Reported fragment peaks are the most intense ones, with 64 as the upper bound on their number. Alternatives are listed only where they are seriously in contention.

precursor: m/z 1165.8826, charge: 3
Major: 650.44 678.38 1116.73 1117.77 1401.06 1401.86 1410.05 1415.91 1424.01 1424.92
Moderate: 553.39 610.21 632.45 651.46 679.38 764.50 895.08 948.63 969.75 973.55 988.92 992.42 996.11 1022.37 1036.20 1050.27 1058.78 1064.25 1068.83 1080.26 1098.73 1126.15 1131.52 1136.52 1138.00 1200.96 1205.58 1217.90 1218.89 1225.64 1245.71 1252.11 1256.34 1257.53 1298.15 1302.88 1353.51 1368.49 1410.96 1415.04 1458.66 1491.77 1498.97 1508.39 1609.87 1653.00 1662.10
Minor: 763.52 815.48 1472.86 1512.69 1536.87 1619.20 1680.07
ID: GPQTVHDASNQSFQQYGNQYT(fo)PAGQLPPPPSR
Chance of being right: 20%
Runners-up: (fo)-GPQTVHDASNQSFQQYGNQYTPAGQLPPPPSR (5%); GPQT(fo)VHDASNQSFQQYGNQYTPAGQLPPPPSR (5%); other (70%)
The doubt is over which residue is modified.
Peak annotations (top candidate): 553.39 [y5+], 650.44 [y6+], 763.52 [y7+], 948.63 [y9+], 1116.73 [y11+], 1245.71 [y12+], 1536.87 [y14+], 1064.25 [y19++], 1138.00 [y20++], 895.08 [b16++], 1126.15 [b20++], 1424.01 [b26++], 632.45 [y6-H2O+], 1098.73 [y11-H2O+], 1205.58 [b12-NH3+], 651.46 [y6+ 13C], 1117.77 [y11+ 13C]

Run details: Organism of origin: Arabidopsis thaliana. The protease used was trypsin. Measurements were performed with LTQ Orbitrap Velos as the instrument. Fragment masses are of low resolution, good to about 0.5 m/z.